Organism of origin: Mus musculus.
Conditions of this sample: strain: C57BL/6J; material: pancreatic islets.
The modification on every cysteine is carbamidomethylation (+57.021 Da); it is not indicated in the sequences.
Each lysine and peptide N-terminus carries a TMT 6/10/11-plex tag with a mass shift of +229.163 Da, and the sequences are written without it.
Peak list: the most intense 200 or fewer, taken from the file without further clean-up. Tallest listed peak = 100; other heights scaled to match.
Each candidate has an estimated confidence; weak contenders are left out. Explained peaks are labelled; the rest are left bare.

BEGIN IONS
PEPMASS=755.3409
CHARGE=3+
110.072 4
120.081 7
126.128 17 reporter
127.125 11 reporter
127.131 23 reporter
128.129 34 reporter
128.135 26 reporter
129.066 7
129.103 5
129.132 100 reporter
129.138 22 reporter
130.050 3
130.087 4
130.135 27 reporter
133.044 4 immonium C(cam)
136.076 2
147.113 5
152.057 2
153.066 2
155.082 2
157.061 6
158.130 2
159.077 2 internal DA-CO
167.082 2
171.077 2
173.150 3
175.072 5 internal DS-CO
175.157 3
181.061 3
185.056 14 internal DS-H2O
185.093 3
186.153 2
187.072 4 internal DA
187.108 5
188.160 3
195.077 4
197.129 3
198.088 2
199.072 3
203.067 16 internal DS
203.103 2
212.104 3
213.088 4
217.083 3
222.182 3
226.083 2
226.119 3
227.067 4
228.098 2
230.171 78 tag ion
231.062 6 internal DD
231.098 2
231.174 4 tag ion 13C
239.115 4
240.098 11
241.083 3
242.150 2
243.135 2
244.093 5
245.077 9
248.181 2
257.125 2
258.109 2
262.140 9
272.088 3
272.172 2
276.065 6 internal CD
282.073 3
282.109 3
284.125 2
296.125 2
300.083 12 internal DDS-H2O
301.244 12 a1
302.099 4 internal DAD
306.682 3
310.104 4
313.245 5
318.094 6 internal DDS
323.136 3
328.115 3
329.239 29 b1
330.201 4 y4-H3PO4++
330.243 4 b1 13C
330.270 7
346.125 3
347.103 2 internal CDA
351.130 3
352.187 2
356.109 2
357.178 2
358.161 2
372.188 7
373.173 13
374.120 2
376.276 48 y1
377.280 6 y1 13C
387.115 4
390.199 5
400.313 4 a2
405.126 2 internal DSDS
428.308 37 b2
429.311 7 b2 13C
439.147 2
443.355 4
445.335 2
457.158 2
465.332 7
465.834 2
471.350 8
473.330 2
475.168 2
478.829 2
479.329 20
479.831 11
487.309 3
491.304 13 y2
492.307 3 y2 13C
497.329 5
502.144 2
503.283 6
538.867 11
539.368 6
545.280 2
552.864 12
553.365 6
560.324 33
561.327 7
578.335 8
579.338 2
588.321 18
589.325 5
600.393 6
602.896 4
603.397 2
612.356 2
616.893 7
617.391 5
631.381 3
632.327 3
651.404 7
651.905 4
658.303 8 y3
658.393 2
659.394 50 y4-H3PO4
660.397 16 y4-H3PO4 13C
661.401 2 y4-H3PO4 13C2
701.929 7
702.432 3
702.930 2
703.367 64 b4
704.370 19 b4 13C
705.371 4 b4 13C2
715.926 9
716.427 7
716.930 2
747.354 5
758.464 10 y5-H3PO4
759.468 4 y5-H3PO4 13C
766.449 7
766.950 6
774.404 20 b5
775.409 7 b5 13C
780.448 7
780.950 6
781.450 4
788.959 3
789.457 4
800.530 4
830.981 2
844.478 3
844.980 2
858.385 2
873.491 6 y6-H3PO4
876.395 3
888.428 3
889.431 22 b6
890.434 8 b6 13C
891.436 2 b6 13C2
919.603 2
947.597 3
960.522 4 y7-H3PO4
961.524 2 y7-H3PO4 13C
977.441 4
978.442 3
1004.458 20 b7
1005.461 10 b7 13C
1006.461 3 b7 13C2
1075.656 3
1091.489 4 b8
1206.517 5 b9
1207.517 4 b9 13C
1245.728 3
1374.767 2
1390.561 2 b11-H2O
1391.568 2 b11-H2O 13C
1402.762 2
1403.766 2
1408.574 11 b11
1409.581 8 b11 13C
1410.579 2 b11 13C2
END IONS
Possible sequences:
  VVCDADDSDSDVVS[Phospho]DK - 99%
Modifications: phosphorylation on S14 | Share of listed intensity explained: 60% | Bond coverage: 12 of 15 | Residues the ladder does not order: C3-D4, S10-D11